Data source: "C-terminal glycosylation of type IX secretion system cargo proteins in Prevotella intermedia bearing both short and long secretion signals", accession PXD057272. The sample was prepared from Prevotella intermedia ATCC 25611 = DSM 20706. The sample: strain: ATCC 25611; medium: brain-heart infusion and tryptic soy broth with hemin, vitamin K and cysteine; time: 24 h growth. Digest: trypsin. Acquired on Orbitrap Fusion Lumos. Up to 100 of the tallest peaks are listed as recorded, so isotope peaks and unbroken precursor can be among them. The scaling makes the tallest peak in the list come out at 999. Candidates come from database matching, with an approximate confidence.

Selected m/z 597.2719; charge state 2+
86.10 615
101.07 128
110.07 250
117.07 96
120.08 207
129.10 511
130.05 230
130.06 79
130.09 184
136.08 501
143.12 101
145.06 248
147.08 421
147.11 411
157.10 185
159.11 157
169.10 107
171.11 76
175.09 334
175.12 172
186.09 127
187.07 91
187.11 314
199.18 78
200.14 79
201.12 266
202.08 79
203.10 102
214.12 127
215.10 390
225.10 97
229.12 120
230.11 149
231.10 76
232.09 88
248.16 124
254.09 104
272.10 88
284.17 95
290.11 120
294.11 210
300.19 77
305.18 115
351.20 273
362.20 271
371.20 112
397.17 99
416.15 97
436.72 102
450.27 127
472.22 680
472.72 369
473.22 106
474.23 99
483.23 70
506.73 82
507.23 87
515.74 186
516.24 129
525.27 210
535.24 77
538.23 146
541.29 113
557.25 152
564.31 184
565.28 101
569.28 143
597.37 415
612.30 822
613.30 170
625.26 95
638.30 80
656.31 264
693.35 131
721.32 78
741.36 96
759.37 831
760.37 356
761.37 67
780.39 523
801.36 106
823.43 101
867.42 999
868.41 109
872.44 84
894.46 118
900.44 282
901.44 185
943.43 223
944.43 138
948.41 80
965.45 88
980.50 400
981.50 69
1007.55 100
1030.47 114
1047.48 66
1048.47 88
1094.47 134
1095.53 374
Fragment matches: 147.08 = y1, 294.11 = y2, 538.23 = y4, 625.26 = y5, 1094.47 = y10, 157.10 = b2, 214.12 = b3, 569.28 = b6, 656.31 = b7, 900.44 = b9, 1047.48 = b10, 130.05 = y1-NH3, 230.11 = y2-CH4SO, 474.23 = y4-CH4SO, 1030.47 = y10-CH4SO, 638.30 = b7-H2O, 129.10 = a2, 541.29 = a6, 872.44 = a9, 565.28 = prec-CH4SO++, 101.07 = immonium Q, 110.07 = immonium H, 120.08 = immonium F, 901.44 = b9 isotope
Match: VGGAFHSPFM(ox)Q [confident]
Calculated monoisotopic mass: 1192.5335 Da | Matched intensity: 22% | Backbone bonds with an ion: 7 of 10 | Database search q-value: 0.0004 | Protein match: Malonyl CoA-acyl carrier protein transacylase (fabD, A0A0H5B1Y7) | Position in protein: 193-203 | Taxon: Prevotella intermedia | Observed mass: 1192.529 Da | Specificity: one end was not made by the enzyme